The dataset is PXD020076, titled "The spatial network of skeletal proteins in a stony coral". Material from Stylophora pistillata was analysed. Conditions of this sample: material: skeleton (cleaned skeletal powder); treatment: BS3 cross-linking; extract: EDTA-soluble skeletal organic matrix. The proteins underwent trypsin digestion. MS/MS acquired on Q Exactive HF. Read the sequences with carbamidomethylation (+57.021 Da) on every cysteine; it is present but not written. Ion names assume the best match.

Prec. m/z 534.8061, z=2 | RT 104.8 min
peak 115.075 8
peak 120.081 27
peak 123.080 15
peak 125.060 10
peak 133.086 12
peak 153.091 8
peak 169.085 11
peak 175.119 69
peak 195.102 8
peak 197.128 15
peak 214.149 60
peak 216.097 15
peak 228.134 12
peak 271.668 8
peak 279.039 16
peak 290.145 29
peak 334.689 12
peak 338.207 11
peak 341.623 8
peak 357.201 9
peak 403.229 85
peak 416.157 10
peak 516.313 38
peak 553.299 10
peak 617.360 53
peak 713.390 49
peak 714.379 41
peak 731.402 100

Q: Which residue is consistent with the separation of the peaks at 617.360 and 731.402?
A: Measured gap 114.042 versus residue mass 114.043: a match to asparagine (N).

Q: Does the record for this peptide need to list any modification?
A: Yes, it bears cyclisation to pyroglutamate on the N-terminus.

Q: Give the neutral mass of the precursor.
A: (m/z − 1.00728) × 2 = 1067.598 Da.

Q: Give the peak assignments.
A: 731.402 y6, 403.229 y3, 175.119 y1, 617.360 y5, 713.390 y6-H2O, 714.379 y6-NH3, 516.313 y4, 290.145 y2, 197.128 a2, 216.097 internal NT, 228.134 internal IN, 338.207 b3, 553.299 b5, 357.201 y6-H2O++

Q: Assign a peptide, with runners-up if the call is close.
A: {"[-17.0265]-QIINTIIDR": "near certain"}

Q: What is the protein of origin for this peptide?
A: Alpha collagen-like protein (M1RYL0), residues 659 to 667.

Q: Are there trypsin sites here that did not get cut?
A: Count: 0.

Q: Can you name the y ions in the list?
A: y1, y2, y3, y4, y5 and y6.

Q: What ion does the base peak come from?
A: The signal at m/z 731.402 is annotated y6: the last 6 residues (NTIIDR), charge 1+.